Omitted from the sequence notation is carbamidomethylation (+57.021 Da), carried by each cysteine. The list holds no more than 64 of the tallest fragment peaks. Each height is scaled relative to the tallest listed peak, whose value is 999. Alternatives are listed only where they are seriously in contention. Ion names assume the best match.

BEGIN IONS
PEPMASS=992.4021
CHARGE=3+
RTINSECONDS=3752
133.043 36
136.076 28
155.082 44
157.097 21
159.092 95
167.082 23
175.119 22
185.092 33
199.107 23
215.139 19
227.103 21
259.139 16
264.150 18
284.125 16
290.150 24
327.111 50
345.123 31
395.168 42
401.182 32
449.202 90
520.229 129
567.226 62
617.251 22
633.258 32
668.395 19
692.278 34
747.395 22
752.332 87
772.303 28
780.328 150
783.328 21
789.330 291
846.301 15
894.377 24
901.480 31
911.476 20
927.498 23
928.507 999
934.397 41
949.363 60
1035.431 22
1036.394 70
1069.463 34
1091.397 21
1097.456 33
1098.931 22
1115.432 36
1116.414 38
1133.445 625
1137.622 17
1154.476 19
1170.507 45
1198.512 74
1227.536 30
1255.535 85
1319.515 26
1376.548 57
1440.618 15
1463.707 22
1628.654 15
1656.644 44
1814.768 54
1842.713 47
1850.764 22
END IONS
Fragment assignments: 133.043 is imm C(cam), 136.076 is imm Y, 155.082 is PG internal, 157.097 is PS-CO internal, 159.092 is imm W, 167.082 is PS-H2O internal, 175.119 is y1+, 185.092 is PS internal, 327.111 is PSC-H2O internal, 345.123 is PSC internal, 395.168 is y7++, 520.229 is y4+, 567.226 is y10++, 617.251 is y5-H2O+, 633.258 is b5+, 692.278 is y6+, 752.332 is a6+, 772.303 is y7-NH3+, 780.328 is b6+, 789.330 is y7+, 934.397 is b8+, 949.363 is y8+, 1036.394 is y9+, 1069.463 is a9+, 1097.456 is b9+, 1115.432 is y10-H2O+, 1116.414 is y10-NH3+, 1133.445 is y10+, 1198.512 is b10+, 1227.536 is a11+, 1255.535 is b11+, 1319.515 is y11+, 1376.548 is y12+
Likeliest peptide: GRCVCFPGYTGPSCGWPSCPGDCQGR, 99%
Modified residues: only the fixed ones; Monoisotopic mass: 2974.1826 Da; Share of listed intensity explained: 58%; Bond coverage: 15 of 25; Stretches of unproven order: G1-C5, P7-G8, P12-C14, G21-D22, C23-G25

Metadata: The sample material stems from Homo sapiens. Experimental condition: clinical group: histologically normal; time: adult; material: gallbladder; extract: basic reversed-phase peptide fractionation; method: basic reversed-phase fractionation, LTQ Orbitrap Elite; fraction: 15. The peptides come from proteins digested with trypsin. Note that fragmentation was by HCD.